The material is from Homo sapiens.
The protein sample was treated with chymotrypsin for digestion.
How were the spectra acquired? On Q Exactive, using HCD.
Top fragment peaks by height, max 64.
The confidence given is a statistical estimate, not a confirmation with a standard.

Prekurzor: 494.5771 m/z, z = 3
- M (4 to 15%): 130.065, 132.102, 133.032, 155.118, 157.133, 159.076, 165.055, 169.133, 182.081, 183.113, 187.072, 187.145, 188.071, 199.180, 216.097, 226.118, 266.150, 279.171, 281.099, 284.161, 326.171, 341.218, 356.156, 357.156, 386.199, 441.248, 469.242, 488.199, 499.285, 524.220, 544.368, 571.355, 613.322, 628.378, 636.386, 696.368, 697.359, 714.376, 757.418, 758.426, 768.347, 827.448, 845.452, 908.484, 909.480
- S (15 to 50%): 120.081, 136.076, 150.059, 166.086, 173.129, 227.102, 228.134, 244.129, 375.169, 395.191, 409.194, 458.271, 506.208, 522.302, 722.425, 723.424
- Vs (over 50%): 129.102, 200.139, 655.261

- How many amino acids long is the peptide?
  Number of residues: 13.

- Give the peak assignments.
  {"150.059": "y1", "281.099": "y2", "409.194": "y3", "524.220": "y4", "655.261": "y5", "768.347": "y6", "228.134": "b2", "341.218": "b3", "499.285": "b5", "613.322": "b6", "714.376": "b7", "506.208": "y4-H2O", "696.368": "b7-H2O", "697.359": "b7-NH3", "200.139": "a2", "375.169": "MDK internal"}

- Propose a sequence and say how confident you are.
  NILGTNTIMDKMM
Estimated confidence: 0.99
Runners-up: n/a

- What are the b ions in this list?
  b2, b3, b5, b6 and b7.